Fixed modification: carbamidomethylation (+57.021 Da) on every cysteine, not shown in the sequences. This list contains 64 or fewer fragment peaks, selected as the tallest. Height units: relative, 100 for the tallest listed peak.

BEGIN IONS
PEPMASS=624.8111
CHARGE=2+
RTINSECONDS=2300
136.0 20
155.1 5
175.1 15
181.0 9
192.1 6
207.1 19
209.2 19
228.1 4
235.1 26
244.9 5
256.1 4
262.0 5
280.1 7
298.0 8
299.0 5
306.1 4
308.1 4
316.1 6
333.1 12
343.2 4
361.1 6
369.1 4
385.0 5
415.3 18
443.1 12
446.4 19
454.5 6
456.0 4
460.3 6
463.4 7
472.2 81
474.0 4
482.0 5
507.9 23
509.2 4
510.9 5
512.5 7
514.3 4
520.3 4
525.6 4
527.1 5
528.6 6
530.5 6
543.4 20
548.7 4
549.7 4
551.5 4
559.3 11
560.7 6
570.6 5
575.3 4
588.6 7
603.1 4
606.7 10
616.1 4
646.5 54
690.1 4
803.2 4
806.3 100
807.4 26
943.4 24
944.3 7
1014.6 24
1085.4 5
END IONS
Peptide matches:
1. YAAHCSIIASR 0.99
Mods: only the fixed ones
Formula: C53H85N17O16S
Matched intensity: 69%
Bonds covered: 10 of 10
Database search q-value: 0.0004
Neutral mass: 1247.608 Da
Matched peaks: 806.3 y(7), 472.2 y(8) 2+, 646.5 y(6), 235.1 b(2), 807.4 y(7) iso1, 1014.6 y(9), 943.4 y(8), 507.9 y(9) 2+, 543.4 y(10) 2+, 446.4 y(4), 207.1 a(2), 415.3 a(4), 175.1 y(1), 443.1 b(4), 333.1 y(3), 559.3 y(5), 280.1 y(5) 2+, 944.3 y(8) iso1, 316.1 y(3)-NH3, 262.0 y(2), 1085.4 y(10), 306.1 b(3), 603.1 b(5), 803.2 b(7), 690.1 b(6)

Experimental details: In terms of species, the sample is from Arabidopsis thaliana. Recorded for this sample: material: inflorescence. Proteolysis: trypsin. Instrument = Orbitrap Fusion; fragmentation = HCD. Fragments were measured at unit resolution, so match them within 0.5 m/z.